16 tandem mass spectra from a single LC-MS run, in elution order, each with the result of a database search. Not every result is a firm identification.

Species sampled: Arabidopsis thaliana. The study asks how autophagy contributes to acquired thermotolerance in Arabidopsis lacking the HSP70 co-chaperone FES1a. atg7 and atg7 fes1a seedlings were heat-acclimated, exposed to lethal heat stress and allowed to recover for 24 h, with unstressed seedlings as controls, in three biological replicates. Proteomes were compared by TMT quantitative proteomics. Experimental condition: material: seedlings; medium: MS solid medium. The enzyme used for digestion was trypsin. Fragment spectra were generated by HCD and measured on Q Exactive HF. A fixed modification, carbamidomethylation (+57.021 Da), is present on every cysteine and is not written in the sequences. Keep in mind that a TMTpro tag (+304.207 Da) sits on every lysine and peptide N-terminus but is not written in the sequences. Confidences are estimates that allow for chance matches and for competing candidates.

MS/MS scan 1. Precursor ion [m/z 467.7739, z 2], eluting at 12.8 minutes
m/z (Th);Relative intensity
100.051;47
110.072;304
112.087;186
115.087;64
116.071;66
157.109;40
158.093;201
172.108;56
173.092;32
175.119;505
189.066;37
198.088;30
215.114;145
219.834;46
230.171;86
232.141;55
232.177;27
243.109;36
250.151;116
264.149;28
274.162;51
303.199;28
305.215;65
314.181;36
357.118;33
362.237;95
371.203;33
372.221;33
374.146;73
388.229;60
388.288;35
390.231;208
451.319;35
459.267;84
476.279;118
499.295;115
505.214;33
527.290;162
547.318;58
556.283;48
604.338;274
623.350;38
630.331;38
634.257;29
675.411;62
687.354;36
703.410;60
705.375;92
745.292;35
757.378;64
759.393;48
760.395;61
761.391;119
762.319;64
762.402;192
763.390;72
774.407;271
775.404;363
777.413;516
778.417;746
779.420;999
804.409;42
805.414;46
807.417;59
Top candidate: GNAGVGR (confidence 0.90)
Elemental formula: C32[13C]7H68N12[15N]2O12
Matched peaks:
112.087	imm R-NH3
157.109	y1-H2O
158.093	y1-NH3
175.119	y1
215.114	y2-NH3
232.141	y2
243.109	NAG internal
305.215	tag ion
314.181	y3-NH3
362.237	b1
371.203	y4-NH3
388.229	y4
459.267	y5
476.279	b2
547.318	b3
556.283	y6-NH3
604.338	b4
675.411	a5
703.410	b5

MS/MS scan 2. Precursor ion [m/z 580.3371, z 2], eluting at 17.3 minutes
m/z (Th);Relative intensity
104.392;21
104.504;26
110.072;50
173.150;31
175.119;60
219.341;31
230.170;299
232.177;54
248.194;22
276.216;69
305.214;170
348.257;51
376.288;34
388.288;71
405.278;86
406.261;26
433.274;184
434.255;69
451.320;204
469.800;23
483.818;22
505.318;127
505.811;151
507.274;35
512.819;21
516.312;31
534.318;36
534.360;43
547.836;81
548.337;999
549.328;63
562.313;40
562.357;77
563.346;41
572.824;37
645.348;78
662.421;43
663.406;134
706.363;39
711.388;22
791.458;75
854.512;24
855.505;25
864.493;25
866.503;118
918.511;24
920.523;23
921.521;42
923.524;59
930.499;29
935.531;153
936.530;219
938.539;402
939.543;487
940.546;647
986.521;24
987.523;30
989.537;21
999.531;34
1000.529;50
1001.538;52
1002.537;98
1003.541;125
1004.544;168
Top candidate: QTRTGHR (confidence 0.50)
Matched peaks:
110.072	imm H
175.119	y1
305.214	tag ion
405.278	a1
433.274	b1
516.312	b2-H2O
534.318	b2
662.421	a3
791.458	b4

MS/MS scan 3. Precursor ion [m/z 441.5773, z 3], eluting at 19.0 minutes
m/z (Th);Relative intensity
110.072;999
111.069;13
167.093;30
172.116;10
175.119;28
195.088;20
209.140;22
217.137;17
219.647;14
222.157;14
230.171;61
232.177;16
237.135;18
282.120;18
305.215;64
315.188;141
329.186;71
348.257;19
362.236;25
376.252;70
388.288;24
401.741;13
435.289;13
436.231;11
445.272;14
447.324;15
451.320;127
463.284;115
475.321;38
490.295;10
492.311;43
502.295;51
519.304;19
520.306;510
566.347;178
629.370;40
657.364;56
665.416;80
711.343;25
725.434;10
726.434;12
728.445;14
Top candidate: no peptide assigned

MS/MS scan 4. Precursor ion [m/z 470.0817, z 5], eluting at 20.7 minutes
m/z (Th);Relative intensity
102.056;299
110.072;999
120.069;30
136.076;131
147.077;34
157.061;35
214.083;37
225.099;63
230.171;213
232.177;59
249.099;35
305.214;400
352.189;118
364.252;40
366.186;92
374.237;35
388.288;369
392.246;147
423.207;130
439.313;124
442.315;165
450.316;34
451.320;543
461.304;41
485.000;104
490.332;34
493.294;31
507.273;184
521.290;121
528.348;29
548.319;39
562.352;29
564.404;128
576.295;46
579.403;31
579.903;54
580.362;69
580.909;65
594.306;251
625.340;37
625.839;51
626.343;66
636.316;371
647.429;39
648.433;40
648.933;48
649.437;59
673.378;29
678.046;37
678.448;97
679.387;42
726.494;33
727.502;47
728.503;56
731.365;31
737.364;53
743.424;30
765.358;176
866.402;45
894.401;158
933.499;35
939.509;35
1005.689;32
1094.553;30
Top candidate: SEDEEHKKK (confidence 0.99)
Elemental formula: C78[13C]28H176N18[15N]8O31
Matched peaks:
102.056	imm E
110.072	imm H
305.214	tag ion
364.252	a1
392.246	b1
439.313	y3^3+
442.315	y2^2+
451.320	y1
485.000	y4^3+
493.294	a2
521.290	b2
636.316	b3
737.364	a4
765.358	b4
866.402	a5
894.401	b5

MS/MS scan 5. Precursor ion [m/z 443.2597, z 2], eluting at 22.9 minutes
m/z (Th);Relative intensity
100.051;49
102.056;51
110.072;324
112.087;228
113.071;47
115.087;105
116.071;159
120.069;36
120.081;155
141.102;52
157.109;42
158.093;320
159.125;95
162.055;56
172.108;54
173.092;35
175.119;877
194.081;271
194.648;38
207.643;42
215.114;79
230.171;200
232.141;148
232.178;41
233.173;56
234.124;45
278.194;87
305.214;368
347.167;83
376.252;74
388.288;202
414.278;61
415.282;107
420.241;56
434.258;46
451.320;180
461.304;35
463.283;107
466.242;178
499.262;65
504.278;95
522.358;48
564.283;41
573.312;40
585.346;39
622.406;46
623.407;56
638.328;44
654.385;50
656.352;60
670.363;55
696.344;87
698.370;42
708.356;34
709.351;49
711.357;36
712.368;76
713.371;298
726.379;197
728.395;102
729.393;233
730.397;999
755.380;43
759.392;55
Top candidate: none found

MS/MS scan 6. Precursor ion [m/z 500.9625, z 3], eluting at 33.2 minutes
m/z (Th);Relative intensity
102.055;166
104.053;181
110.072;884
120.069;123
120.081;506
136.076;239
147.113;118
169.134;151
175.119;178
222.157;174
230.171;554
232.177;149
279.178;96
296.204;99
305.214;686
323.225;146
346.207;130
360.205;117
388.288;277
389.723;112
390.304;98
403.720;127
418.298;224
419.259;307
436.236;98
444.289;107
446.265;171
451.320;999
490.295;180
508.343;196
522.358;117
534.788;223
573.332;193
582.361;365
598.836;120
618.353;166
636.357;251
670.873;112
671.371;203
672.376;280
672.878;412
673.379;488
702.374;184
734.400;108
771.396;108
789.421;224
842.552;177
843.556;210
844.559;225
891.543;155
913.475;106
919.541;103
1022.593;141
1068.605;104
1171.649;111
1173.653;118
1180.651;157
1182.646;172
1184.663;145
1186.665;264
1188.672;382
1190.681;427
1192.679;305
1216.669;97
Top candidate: REESLMK (confidence 0.80)
Matched peaks:
102.055	imm E
104.053	imm M
305.214	tag ion
360.205	b3^2+
403.720	b4^2+
451.320	y1
573.332	b2-NH3
582.361	y2
702.374	b3-NH3
789.421	b4-NH3

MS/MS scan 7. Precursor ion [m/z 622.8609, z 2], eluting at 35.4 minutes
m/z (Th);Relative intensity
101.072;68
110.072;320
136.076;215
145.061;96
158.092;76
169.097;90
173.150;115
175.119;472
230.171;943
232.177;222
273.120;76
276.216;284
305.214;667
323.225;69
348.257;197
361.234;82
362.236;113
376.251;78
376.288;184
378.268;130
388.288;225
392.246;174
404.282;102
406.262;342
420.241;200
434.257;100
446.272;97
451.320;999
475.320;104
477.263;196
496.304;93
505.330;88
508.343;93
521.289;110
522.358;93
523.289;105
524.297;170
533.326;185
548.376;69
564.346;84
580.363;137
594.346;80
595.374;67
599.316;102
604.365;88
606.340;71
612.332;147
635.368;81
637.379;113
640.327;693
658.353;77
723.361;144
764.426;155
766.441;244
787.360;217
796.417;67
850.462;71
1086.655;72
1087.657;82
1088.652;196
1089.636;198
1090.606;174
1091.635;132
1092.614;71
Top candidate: SNSGSGK (confidence 0.45) / TGEGSGK at M+1 (confidence 0.10)
Matched peaks, taking the likeliest candidate:
305.214	tag ion
392.246	b1
451.320	y1
508.343	y2
595.374	y3
635.368	y4-NH3

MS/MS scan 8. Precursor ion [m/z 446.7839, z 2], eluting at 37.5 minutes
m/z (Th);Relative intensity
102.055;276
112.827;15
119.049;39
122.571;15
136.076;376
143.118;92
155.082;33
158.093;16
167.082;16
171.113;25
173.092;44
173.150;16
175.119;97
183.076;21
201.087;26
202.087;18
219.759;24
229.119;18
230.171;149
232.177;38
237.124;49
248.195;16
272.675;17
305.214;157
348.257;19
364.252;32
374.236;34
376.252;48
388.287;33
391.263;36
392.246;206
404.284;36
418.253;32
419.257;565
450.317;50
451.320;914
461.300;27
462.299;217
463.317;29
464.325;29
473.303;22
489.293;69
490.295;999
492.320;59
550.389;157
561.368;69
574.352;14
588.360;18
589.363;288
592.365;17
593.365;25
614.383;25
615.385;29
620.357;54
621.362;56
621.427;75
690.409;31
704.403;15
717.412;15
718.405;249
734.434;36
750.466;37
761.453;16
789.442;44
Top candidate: no confident match

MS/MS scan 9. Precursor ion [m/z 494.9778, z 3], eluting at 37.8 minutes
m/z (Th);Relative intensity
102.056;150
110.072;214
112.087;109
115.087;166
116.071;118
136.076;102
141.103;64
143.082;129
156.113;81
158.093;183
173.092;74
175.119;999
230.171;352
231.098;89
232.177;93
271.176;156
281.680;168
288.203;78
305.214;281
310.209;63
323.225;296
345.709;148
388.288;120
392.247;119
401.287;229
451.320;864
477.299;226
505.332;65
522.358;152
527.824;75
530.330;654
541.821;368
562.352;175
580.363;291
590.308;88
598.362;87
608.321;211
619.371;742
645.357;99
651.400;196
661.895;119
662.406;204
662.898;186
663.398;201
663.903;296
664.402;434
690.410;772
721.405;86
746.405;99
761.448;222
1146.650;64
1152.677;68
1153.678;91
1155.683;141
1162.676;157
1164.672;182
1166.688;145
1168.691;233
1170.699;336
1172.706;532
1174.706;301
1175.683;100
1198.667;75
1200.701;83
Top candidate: KTDEILR (confidence 0.98)
Elemental formula: C53[13C]14H117N13[15N]4O19
Matched peaks:
102.056	imm E
112.087	imm R-NH3
158.093	y1-NH3
175.119	y1
271.176	y2-NH3
288.203	y2
305.214	tag ion
401.287	y3
477.299	b3^2+
530.330	y4
541.821	b4^2+
598.362	b5^2+
645.357	y5
746.405	y6

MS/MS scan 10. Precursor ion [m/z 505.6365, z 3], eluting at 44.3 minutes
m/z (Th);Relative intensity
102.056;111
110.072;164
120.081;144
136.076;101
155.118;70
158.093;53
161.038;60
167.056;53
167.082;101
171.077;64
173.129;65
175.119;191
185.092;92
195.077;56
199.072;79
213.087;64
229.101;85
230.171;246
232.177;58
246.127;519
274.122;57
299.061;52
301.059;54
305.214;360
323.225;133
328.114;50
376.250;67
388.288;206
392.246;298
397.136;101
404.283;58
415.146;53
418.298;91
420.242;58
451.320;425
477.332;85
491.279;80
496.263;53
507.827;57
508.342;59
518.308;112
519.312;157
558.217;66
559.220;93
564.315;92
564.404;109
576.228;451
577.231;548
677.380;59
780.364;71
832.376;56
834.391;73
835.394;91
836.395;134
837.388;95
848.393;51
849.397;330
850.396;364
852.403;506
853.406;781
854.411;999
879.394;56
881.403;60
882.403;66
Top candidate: no reliable match

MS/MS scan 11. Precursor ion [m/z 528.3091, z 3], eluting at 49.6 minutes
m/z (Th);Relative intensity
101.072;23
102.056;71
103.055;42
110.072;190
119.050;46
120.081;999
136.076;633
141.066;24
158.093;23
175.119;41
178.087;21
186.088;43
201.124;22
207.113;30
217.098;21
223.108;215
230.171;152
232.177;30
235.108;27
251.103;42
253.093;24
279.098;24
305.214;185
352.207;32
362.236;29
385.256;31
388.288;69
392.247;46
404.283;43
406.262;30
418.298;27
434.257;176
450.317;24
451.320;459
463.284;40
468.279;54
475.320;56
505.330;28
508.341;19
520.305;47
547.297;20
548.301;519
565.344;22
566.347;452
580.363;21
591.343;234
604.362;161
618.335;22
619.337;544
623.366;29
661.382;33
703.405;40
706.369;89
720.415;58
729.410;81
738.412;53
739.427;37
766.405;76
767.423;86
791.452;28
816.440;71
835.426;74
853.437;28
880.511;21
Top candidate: GLEYLHDK (confidence 0.90)
Elemental formula: C60[13C]14H117N13[15N]4O20
Matched peaks:
102.056	imm E
110.072	imm H
136.076	imm Y
305.214	tag ion
352.207	y3^2+
362.236	b1
451.320	y1
475.320	b2
566.347	y2
604.362	b3
703.405	y3
739.427	a4
767.423	b4
880.511	b5
Apparently also in the isolation window: ENAFSYDK (3+, m/z 527.95): b2 548.301, b3 619.337, y3 729.410, b4 766.405, y4 816.440, b5 853.437

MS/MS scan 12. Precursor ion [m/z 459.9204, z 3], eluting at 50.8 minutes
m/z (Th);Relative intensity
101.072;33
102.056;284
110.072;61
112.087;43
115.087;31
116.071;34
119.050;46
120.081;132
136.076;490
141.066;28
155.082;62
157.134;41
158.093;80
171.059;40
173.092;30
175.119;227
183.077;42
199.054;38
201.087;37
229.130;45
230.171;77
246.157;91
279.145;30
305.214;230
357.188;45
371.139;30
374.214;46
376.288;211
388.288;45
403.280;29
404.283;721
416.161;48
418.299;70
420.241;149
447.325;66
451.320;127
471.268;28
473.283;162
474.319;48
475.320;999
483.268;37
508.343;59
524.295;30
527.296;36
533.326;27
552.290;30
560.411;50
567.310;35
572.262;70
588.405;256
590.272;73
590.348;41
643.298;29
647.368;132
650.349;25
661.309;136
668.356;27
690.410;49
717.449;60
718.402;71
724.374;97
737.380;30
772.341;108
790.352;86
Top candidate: unidentified

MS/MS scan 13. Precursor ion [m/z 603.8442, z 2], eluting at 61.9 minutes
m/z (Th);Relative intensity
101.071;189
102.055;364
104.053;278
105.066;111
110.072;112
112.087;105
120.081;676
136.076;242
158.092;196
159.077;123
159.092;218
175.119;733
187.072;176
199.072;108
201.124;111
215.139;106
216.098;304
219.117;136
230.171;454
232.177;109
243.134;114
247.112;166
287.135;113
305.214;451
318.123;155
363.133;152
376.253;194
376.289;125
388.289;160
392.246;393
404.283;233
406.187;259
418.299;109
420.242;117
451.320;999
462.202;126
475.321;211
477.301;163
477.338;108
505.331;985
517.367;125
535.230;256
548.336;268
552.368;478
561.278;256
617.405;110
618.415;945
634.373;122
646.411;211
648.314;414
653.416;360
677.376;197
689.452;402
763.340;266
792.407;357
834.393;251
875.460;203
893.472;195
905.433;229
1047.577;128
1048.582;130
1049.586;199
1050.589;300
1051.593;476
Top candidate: no reliable match

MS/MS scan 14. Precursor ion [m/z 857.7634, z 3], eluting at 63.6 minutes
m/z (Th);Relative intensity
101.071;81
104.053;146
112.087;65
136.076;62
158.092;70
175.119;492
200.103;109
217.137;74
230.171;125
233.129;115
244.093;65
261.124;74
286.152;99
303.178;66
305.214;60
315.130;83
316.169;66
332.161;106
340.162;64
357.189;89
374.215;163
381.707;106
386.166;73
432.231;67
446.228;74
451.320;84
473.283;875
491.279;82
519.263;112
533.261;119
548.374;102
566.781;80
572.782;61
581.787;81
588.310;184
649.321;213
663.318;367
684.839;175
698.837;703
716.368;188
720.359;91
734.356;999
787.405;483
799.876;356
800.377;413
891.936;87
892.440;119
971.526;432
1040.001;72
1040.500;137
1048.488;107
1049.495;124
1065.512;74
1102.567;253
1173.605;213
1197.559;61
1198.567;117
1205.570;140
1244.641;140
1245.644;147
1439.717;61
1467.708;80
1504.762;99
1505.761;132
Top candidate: none found

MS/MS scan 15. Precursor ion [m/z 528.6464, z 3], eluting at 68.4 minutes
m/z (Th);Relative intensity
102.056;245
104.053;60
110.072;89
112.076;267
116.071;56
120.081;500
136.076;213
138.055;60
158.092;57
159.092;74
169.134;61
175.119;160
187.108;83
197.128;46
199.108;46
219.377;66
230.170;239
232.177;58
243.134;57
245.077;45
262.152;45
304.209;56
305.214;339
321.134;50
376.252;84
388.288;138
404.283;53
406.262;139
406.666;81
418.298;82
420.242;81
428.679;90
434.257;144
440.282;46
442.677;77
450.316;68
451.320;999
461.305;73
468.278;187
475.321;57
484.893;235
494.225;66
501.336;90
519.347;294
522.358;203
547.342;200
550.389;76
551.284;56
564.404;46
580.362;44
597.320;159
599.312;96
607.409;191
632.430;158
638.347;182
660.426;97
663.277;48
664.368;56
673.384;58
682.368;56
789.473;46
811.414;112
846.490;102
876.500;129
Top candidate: no peptide assigned

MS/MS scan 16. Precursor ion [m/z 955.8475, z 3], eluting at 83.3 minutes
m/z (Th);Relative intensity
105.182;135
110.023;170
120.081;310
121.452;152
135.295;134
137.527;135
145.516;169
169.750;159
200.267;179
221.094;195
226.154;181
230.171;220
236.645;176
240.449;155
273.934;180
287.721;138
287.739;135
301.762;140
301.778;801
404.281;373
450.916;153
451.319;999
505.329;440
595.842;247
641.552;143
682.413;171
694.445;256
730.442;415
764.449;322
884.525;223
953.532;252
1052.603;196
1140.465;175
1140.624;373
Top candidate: unassigned